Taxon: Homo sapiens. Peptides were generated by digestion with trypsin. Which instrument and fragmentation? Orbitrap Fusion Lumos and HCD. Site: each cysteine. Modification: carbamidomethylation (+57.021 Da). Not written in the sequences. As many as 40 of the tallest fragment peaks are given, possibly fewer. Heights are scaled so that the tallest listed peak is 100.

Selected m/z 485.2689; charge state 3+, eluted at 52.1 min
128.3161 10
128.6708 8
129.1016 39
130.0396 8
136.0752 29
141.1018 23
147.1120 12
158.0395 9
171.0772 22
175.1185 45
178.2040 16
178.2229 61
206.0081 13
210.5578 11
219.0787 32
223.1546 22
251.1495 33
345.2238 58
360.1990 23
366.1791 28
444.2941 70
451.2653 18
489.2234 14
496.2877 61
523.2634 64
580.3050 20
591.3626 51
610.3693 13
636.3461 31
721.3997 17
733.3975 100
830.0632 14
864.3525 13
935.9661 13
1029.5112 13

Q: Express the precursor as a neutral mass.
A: It comes to 1452.785 Da, via (m/z − 1.00728) × 3.

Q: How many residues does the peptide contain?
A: Residue count: 11.

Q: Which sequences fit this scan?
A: HIDLK[GG]PLYANR
ID confidence: confident, 99%
Competing matches: none close

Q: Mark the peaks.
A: Y immonium = 136.0752 | y1 = 175.1185 | a2 = 223.1546 | b2 = 251.1495 | y3 = 360.1990 | b3 = 366.1791 | y4 = 523.2634 | y5 = 636.3461 | b5 = 721.3997 | y6 = 733.3975

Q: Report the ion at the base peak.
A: Assignment for m/z 733.3975: y6, i.e. the last 6 residues (PLYANR), charge 1+.

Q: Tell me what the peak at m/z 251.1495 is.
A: The m/z 251.1495 peak is b2, meaning the first 2 residues (HI), charge 1+.

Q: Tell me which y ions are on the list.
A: y1, y3, y4, y5 and y6.